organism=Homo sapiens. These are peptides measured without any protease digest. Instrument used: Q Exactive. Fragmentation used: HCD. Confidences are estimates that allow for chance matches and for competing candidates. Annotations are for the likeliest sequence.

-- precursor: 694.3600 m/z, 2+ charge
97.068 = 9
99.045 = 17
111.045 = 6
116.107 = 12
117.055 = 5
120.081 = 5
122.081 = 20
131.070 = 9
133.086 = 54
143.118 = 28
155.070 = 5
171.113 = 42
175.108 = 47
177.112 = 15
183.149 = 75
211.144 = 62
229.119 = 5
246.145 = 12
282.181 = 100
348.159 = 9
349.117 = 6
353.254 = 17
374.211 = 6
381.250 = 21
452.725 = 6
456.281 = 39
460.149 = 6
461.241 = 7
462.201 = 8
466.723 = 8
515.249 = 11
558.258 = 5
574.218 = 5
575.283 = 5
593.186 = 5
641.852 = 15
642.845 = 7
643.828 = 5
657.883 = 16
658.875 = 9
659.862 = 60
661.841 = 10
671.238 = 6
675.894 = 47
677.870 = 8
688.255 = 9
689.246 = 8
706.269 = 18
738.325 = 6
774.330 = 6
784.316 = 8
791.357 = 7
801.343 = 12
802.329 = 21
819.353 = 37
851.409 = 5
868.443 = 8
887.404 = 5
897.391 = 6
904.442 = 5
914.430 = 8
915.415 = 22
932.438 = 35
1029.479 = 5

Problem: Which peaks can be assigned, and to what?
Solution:
y2 175.108
y3 246.145
y5 456.281
b2 229.119
b6 706.269
b7 819.353
b8 932.438
b6-H2O 688.255
b6-NH3 689.246
b7-H2O 801.343
b7-NH3 802.329
b8-CH4SO 868.443
b8-H2O 914.430
b8-NH3 915.415
a7 791.357
a8 904.442
int. PIA 282.181
int. SM(+15.99)L 348.159
int. NSM(+15.99) 349.117
int. M(+15.99)LI 374.211
int. PIAV 381.250
int. SM(+15.99)LI 461.241
int. NSM(+15.99)L 462.201

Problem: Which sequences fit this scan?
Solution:
- LDENSM(+15.99)LIPIAVG (confidence 99%)

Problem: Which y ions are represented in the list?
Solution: y2, y3 and y5.

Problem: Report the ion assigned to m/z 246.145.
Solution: The ion y3 accounts for m/z 246.145: the last 3 residues (AVG), charge 1+.

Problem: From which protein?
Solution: Lysosome-associated membrane glycoprotein 1 (LAMP1, P11279), residues 377 to 389.

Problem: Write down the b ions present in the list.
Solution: b2, b6, b7 and b8.